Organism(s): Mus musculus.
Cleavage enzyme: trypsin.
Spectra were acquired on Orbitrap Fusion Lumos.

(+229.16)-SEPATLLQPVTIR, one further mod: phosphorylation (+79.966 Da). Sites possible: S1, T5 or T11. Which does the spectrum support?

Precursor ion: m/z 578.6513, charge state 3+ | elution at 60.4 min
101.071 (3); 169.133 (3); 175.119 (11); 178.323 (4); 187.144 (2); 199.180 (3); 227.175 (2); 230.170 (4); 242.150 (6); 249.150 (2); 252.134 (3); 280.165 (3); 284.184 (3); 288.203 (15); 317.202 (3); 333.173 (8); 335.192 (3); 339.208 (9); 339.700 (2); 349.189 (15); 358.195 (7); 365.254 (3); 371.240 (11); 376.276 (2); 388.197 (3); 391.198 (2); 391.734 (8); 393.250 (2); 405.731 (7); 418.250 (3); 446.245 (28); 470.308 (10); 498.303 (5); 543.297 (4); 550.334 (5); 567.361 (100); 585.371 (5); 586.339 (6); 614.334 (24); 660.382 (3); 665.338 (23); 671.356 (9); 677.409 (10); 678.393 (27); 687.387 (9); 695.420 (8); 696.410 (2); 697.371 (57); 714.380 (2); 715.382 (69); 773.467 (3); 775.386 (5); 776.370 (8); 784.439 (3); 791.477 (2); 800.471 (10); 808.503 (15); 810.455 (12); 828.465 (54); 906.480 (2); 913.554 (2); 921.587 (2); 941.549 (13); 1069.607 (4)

T11 carries the modification: (+229.16)-SEPATLLQPVT(+79.97)IR. Placement on T11 fits y5 at 665.338, b5 at 715.382 and b6 at 828.465; placement on T5 does not. A fit to b2 at 446.245, b5 at 715.382 and b6 at 828.465 is obtained with T11 and not with S1.

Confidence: 0.99
Peak labels: 101.071 imm(Q), 175.119 y1, 199.180 internal-LL-CO, 227.175 internal-LL, 230.170 tag ion, 242.150 internal-LQ, 284.184 y5-H3PO4++, 288.203 y2, 317.202 b1, 333.173 y5++, 371.240 y3-H3PO4, 388.197 y6-H2O++, 418.250 a2, 446.245 b2, 470.308 y4-H3PO4, 543.297 b3, 567.361 y5-H3PO4, 586.339 a4, 614.334 b4, 660.382 y12-H3PO4++, 665.338 y5, 687.387 a5, 695.420 y6-H3PO4, 697.371 b5-H2O, 715.382 b5, 775.386 y6-H2O, 776.370 y6-NH3, 800.471 a6, 808.503 y7-H3PO4, 810.455 b6-H2O, 828.465 b6, 906.480 y7, 913.554 a7, 921.587 y8-H3PO4, 941.549 b7, 1069.607 b8